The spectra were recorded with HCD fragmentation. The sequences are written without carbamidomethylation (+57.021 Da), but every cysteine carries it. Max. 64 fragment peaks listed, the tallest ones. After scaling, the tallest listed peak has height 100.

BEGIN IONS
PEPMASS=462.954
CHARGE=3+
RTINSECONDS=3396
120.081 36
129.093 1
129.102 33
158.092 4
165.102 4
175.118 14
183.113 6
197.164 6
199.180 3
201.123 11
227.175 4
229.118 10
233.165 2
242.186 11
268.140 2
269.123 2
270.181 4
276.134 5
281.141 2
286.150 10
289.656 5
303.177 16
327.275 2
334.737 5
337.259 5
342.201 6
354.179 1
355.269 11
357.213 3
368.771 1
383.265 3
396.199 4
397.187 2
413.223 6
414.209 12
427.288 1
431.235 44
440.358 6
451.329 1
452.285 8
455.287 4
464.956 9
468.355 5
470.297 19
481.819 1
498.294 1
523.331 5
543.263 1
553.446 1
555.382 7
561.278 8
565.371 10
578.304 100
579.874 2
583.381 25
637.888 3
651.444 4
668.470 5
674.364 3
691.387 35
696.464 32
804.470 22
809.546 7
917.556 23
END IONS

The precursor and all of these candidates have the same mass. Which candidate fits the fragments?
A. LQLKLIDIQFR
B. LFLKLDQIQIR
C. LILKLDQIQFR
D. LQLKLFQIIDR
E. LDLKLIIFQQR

Choice E (LDLKLIIFQQR).

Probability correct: 0.99
Fragment assignments:
175.118 → y1
303.177 → y2
431.235 → y3
578.304 → y4
289.656 → y4^2+
691.387 → y5
804.470 → y6
917.556 → y7
523.331 → y8^2+
579.874 → y9^2+
229.118 → b2
342.201 → b3
470.297 → b4
583.381 → b5
696.464 → b6
809.546 → b7
158.092 → y1-NH3
286.150 → y2-NH3
413.223 → y3-H2O
414.209 → y3-NH3
561.278 → y4-NH3
281.141 → y4-NH3^2+
674.364 → y5-NH3
452.285 → b4-H2O
565.371 → b5-H2O
201.123 → a2
555.382 → a5
668.470 → a6
199.180 → int(LI-CO)
227.175 → int(LI)
242.186 → int(LK)
276.134 → int(FQ)
355.269 → int(LKL)
357.213 → int(DLK)
468.355 → int(LKLI)
120.081 → imm F